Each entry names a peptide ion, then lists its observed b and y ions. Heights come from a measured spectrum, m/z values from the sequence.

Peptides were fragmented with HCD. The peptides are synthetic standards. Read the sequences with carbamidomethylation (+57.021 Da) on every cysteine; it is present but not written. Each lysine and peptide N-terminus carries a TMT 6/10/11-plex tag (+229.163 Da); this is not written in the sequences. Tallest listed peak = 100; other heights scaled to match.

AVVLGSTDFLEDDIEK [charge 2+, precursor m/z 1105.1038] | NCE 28
301.2073	37	b(1)
376.2757	60	y(1)
400.2757	75	b(2)
499.3441	100	b(3)
505.3183	27	y(2)
612.4282	100	b(4)
618.4024	71	y(3)
669.4497	30	b(5)
733.4293	53	y(4)
756.4817	20	b(6)
848.4563	19	y(5)
855.9354	3	y(13) 2+
857.5294	11	b(7)
955.0038	2	y(15) 2+
972.5563	46	b(8)
977.4989	15	y(6)
1090.5829	14	y(7)
1119.6248	12	b(9)
1232.7089	11	b(10)
1237.6514	28	y(8)
1352.6783	7	y(9)
1361.7513	6	b(11)
1453.7260	5	y(10)
1476.7783	11	b(12)
1540.7581	6	y(11)
1591.8053	10	b(13)
1597.7794	15	y(12)
1710.8635	6	y(13)
1809.9319	3	y(14)
1833.9319	2	b(15)

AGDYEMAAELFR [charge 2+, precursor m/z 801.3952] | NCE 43
175.1190	79	y(1)
301.2073	22	b(1)
322.1874	14	y(2)
358.2288	10	b(2)
435.2714	37	y(3)
473.2557	88	b(3)
564.3140	5	y(4)
635.3511	9	y(5)
636.3190	23	b(4)
706.3882	8	y(6)
765.3616	100	b(5)
837.4287	23	y(7)
896.4022	42	b(6)
966.4713	6	y(8)
967.4393	30	b(7)
1038.4763	18	b(8)
1129.5347	36	y(9)
1167.5189	14	b(9)
1244.5616	2	y(10)
1301.5830	7	y(11)
1427.6714	5	b(11)

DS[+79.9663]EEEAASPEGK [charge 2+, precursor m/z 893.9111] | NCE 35
345.1971	65	b(1)
376.2757	23	y(1)
433.2972	60	y(2)
512.1955	9	b(2)
659.3926	100	y(4)
746.4246	55	y(5)
770.2807	11	b(4)
817.4617	29	y(6)
888.4988	32	y(7)
899.3233	16	b(5)
970.3604	11	b(6)
1017.5414	20	y(8)
1041.3975	8	b(7)
1146.5840	9	y(9)
1275.6266	8	y(10)

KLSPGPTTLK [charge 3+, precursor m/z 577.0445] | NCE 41
294.2177	37	b(1) 2+
350.7597	35	b(2) 2+
376.2757	100	y(1)
394.2757	98	b(3) 2+
471.3128	41	b(5) 2+
489.3598	52	y(2)
519.8392	4	b(6) 2+
570.3631	26	b(7) 2+
587.4281	41	b(1)
590.4075	49	y(3)
620.8869	15	b(8) 2+
677.4290	4	b(9) 2+
691.4551	30	y(4)
700.5121	19	b(2)
788.5079	51	y(5)
845.5294	32	y(6)
941.6184	18	b(5)
942.5822	51	y(7)
1029.6141	12	y(8)
1139.7189	5	b(7)
1142.6982	9	y(9)

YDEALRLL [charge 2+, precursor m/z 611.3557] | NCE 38
132.1019	23	y(1)
245.1860	20	y(2)
393.2336	10	b(1)
401.2871	9	y(3)
489.2663	100	b(6) 2+
508.2605	73	b(2)
545.8083	33	b(7) 2+
585.4083	36	y(5)
637.3031	52	b(3)
708.3402	85	b(4)
714.4509	63	y(6)
821.4243	37	b(5)
829.4778	25	y(7)

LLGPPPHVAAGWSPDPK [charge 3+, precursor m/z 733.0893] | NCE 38
343.2543	5	b(1)
376.2757	4	y(1)
456.3383	4	b(2)
471.2921	61	b(7) 2+
473.3285	100	y(2)
513.3598	40	b(3)
520.8264	19	b(8) 2+
556.3449	16	b(9) 2+
588.3555	2	y(3)
591.8635	5	b(10) 2+
610.4125	7	b(4)
620.3742	5	b(11) 2+
685.4082	9	y(4)
756.9299	1	b(13) 2+
772.4402	4	y(5)
941.5770	2	b(7)
958.5195	1	y(6)
1015.5410	2	y(7)
1086.5781	1	y(8)
1157.6152	2	y(9)

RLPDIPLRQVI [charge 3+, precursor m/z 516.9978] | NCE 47
132.1019	6	y(1)
193.6393	22	b(1) 2+
231.1703	3	y(2)
250.1813	3	b(2) 2+
298.7077	5	b(3) 2+
356.2212	100	b(4) 2+
386.2713	6	b(1)
412.7632	17	b(5) 2+
461.2896	13	b(6) 2+
499.3554	1	b(2)
515.3300	7	y(4)
517.8316	9	b(7) 2+
595.8822	4	b(8) 2+
628.4141	7	y(5)
711.4351	15	b(4)
725.4669	33	y(6)
824.5192	4	b(5)
838.5509	11	y(7)
953.5778	1	y(8)
1050.6306	3	y(9)

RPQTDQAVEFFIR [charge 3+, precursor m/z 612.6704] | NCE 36
175.1190	27	y(1)
193.6393	1	b(1) 2+
288.2030	4	y(2)
356.7188	3	b(4) 2+
386.2713	5	b(1)
414.2323	100	b(5) 2+
435.2714	5	y(3)
478.2616	21	b(6) 2+
483.3241	5	b(2)
505.2769	4	y(8) 2+
513.7802	26	b(7) 2+
563.3143	22	b(8) 2+
582.3398	24	y(4)
627.8356	78	b(9) 2+
701.3698	35	b(10) 2+
711.3824	28	y(5)
725.8699	3	y(12) 2+
774.9041	12	b(11) 2+
810.4509	27	y(6)
827.4573	6	b(5)
831.4460	5	b(12) 2+
881.4880	18	y(7)
955.5159	2	b(6)
1009.5466	32	y(8)
1026.5530	5	b(7)
1124.5735	5	y(9)
1225.6212	2	y(10)
1254.6639	5	b(9)
1401.7324	2	b(10)
1450.7325	3	y(12)

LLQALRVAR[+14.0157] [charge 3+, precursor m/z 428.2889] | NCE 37
189.1346	96	y(1)
258.1743	7	y(4) 2+
260.1717	31	y(2)
314.7163	5	y(5) 2+
343.2543	86	b(1)
350.2348	7	y(6) 2+
359.2401	64	y(3)
414.2641	17	y(7) 2+
456.3383	100	b(2)
462.8132	19	b(6) 2+
470.8062	40	y(8) 2+
512.3475	8	b(7) 2+
584.3969	63	b(3)
655.4340	38	b(4)
768.5181	12	b(5)

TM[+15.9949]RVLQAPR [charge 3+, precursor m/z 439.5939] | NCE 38
136.5895	3	y(2) 2+
172.1080	3	y(3) 2+
175.1190	64	y(1)
272.1717	39	y(2)
292.6794	6	y(5) 2+
317.6808	9	b(3) 2+
331.2179	21	b(1)
343.2088	61	y(3)
367.2151	3	b(4) 2+
420.2641	18	y(7) 2+
423.7571	6	b(5) 2+
471.2674	100	y(4)
478.2533	6	b(2)
487.7864	18	b(6) 2+
523.3049	12	b(7) 2+
584.3515	70	y(5)
683.4199	36	y(6)

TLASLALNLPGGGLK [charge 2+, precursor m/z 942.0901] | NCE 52
331.2179	100	b(1)
376.2757	27	y(1)
444.3019	61	b(2)
489.3598	3	y(2)
515.3391	55	b(3)
546.3813	3	y(3)
602.3711	61	b(4)
660.4242	4	y(5)
715.4551	18	b(5)
757.4769	8	y(6)
786.4922	15	b(6)
899.5764	2	b(7)

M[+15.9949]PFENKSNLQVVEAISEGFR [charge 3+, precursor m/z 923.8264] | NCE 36
175.1190	65	y(1)
377.2056	76	b(1)
379.2088	100	y(3)
508.2514	12	y(4)
595.2834	41	y(5)
611.3387	6	b(6) 2+
708.3675	18	y(6)
711.8762	12	b(8) 2+
768.4183	12	b(9) 2+
779.4046	65	y(7)
832.4475	18	b(10) 2+
881.9818	12	b(11) 2+
908.4472	53	y(8)
931.5159	6	b(12) 2+
1007.5156	76	y(9)
1010.5549	24	y(16) 2+
1075.0762	12	y(17) 2+
1106.5841	59	y(10)
1131.6139	6	b(16) 2+
1148.6104	12	y(18) 2+
1196.1351	12	b(17) 2+
1197.1367	88	y(19) 2+
1234.6426	41	y(11)
1347.7267	18	y(12)
1461.7697	12	y(13)
1548.8016	18	y(14)

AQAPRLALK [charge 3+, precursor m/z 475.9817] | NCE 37
245.1835	3	y(2) 2+
301.2073	26	b(1)
376.2757	98	y(1)
377.2321	56	b(5) 2+
429.2659	61	b(2)
433.7741	5	b(6) 2+
463.8211	18	y(6) 2+
469.2927	14	b(7) 2+
489.3598	78	y(2)
499.3396	11	y(7) 2+
500.3030	100	b(3)
525.8347	10	b(8) 2+
560.3969	71	y(3)
563.3689	24	y(8) 2+
597.3558	3	b(4)
673.4810	41	y(4)
937.5781	1	b(7)
1050.6621	1	b(8)